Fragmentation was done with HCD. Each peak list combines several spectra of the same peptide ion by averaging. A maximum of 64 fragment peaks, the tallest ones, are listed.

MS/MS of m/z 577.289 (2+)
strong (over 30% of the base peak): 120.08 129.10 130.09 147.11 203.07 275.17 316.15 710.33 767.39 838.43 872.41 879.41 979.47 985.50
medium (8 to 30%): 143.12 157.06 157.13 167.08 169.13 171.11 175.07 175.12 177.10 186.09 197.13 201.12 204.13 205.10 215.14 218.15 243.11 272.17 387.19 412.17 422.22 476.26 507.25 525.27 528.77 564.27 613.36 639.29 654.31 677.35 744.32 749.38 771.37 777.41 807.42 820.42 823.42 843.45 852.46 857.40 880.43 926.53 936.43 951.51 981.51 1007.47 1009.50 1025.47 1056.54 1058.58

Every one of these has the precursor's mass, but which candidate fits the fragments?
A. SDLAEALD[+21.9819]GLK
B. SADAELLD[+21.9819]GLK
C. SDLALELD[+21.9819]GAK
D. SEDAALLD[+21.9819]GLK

The peptide is SDLALELD[+21.9819]GAK (C). Matching b and y ions: 9 for A, 2 for B, 15 for C and 2 for D.

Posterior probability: 99%
Identified fragments:
129.10: y1-H2O
130.09: y1-NH3
147.11: y1
175.07: a2
201.12: y2-NH3
203.07: b2
218.15: y2
275.17: y3
316.15: b3
387.19: b4
476.26: y9^2
507.25: y5-H2O
525.27: y5
654.31: y6
749.38: y7-H2O
767.39: y7
820.42: y8-H2O
838.43: y8
879.41: b8
880.43: b8 isotope
936.43: b9
951.51: y9
979.47: a10
1007.47: b10